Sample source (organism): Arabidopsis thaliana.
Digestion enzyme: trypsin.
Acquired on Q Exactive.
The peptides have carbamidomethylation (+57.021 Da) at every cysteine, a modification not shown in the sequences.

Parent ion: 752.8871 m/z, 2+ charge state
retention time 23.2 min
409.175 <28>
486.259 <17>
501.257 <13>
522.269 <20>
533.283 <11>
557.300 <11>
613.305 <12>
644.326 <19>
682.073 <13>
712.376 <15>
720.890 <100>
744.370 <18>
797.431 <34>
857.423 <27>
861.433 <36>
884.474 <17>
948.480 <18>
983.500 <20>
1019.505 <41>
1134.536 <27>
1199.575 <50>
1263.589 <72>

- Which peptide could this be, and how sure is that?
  {"KLEDASPLEIM[Oxidation]DK": "99%"}

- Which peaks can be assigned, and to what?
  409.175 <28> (y3)
486.259 <17> (b4)
501.257 <13> (y9-H2O 2+)
522.269 <20> (y4)
533.283 <11> (?)
557.300 <11> (b5)
613.305 <12> (b11-H2O 2+)
644.326 <19> (b6)
682.073 <13> (?)
712.376 <15> (?)
720.890 <100> (?)
744.370 <18> (precursor-NH3 2+)
797.431 <34> (?)
857.423 <27> (?)
861.433 <36> (y7)
884.474 <17> (y8-CH4SO)
948.480 <18> (y8)
983.500 <20> (b9)
1019.505 <41> (y9)
1134.536 <27> (y10)
1199.575 <50> (y11-CH4SO)
1263.589 <72> (y11)

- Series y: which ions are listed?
  y3, y4, y7, y8, y9, y10 and y11.

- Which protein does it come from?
  5'-adenylylsulfate reductase 2, chloroplastic (APR2, P92981), residues 91 to 103; it is shared, with other genes numbering 4.

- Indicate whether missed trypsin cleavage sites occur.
  1, on the C-terminal side of K1.